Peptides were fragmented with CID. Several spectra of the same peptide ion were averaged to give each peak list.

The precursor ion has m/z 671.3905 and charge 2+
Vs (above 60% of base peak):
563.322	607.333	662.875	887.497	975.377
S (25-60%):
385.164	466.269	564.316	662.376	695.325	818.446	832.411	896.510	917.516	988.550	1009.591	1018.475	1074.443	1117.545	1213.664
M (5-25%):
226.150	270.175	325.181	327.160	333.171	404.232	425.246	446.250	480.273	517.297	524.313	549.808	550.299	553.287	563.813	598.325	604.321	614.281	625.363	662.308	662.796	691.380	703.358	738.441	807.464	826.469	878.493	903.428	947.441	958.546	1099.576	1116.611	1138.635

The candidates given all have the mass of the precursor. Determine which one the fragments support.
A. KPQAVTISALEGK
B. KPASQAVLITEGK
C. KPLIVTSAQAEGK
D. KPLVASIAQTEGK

A. Ion matches (b and y): 19 for A, 9 for B, 8 for C and 8 for D.

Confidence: firm
Peak labels: y(12) 2+ = 607.33, prec-NH3 2+ = 662.88, prec-H2O 2+ = 662.38, b(9) = 896.51, y(9) = 917.52, y(10) = 988.55, b(10) = 1009.59, y(8) = 818.45, y(12) = 1213.66, y(3) = 333.17, y(6) = 604.32, b(5) = 524.31, b(11) = 1138.64, y(11) = 1116.61, b(6) = 625.36, b(7) = 738.44, b(4) = 425.25, b(8)-H2O 2+ = 404.23, b(2) = 226.15, y(4) = 446.25, b(12) 2+ = 598.33, b(8)-H2O = 807.46, y(11)-NH3 = 1099.58, y(5) = 517.30, y(11)-NH3 2+ = 550.30, y(11)-H2O 2+ = 549.81, b(9)-H2O = 878.49